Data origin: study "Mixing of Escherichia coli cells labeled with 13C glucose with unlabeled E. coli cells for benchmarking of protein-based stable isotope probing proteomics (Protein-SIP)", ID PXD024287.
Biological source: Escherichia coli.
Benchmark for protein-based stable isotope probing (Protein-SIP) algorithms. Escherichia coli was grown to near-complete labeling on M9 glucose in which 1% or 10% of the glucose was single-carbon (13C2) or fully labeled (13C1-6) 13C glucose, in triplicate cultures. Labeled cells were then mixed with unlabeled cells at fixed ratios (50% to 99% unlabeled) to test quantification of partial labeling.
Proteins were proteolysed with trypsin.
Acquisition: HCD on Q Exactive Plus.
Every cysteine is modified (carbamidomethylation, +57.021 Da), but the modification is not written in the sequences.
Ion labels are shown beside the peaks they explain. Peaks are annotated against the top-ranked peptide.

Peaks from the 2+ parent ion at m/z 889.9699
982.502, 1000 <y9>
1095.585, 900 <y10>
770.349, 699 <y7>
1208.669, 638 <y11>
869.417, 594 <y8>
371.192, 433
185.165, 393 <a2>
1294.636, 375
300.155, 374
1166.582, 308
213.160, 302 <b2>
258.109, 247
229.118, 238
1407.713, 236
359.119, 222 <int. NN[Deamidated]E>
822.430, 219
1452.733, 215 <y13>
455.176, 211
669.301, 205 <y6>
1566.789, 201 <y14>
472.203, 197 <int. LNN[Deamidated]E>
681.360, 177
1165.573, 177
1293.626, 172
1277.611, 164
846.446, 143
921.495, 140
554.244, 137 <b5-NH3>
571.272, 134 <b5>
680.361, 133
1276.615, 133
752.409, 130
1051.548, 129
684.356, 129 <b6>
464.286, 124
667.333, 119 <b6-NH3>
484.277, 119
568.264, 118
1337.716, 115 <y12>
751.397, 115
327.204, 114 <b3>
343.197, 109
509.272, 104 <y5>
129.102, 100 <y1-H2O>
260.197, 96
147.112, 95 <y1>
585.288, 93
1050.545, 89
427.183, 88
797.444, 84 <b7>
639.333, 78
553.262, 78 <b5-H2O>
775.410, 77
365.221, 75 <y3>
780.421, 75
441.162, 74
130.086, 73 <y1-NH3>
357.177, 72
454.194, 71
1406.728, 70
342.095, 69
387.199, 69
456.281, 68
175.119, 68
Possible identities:
* VLNN[Deamidated]EIILVTCGSAFK (confidence 0.95)
Elemental formula: C79H131N19O25S
Theoretical neutral mass: 1777.9284 Da
Precursor error: -1.8 ppm
Intensity explained: 54%
Bond coverage: 12 of 15
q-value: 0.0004
Protein match: Elongation factor G (fusA, P0A6N0)
Residues whose order the peaks leave open: V1-L2, G12-S13, A14-F15